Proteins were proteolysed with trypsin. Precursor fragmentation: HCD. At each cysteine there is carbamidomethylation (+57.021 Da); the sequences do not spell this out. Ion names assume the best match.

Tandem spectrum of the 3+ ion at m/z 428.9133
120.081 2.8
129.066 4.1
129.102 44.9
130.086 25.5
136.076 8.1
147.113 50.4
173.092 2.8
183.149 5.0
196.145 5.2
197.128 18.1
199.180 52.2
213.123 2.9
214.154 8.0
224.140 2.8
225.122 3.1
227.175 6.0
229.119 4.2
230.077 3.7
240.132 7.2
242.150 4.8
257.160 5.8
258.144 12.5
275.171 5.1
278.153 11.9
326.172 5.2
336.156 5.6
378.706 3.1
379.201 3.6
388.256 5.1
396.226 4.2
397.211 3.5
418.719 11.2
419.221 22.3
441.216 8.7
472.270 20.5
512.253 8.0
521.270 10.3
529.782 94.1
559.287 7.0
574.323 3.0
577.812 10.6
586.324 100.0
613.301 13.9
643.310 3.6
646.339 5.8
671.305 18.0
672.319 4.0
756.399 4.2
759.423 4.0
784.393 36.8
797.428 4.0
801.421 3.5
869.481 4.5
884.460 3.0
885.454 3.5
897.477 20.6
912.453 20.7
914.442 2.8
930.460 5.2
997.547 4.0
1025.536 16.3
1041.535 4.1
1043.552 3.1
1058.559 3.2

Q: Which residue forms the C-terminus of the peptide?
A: Lysine, K.

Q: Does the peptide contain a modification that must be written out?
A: Modifications to report: none.

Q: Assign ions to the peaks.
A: {"147.11": "y1 +K", "275.17": "y2 +Q", "388.26": "y3 +L", "574.32": "y5 +GE", "472.27": "y8 2+ +NVR", "1058.56": "y9 +D", "529.78": "y9 2+", "586.32": "y10 2+ +I", "227.18": "b2 +II", "897.48": "b8", "129.10": "y1-H2O", "130.09": "y1-NH3", "257.16": "y2-H2O", "258.14": "y2-NH3", "1041.54": "y9-NH3", "521.27": "y9-NH3 2+", "577.81": "y10-NH3 2+", "199.18": "a2", "869.48": "a8", "214.15": "internal LQ-CO", "229.12": "internal ID", "230.08": "internal DN", "242.15": "internal LQ"}

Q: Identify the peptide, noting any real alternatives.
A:
1) IIDNVRGELQK (confidence 99%)

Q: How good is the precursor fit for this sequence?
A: By calculation the m/z is 428.9139, which means an error of -1.3 ppm.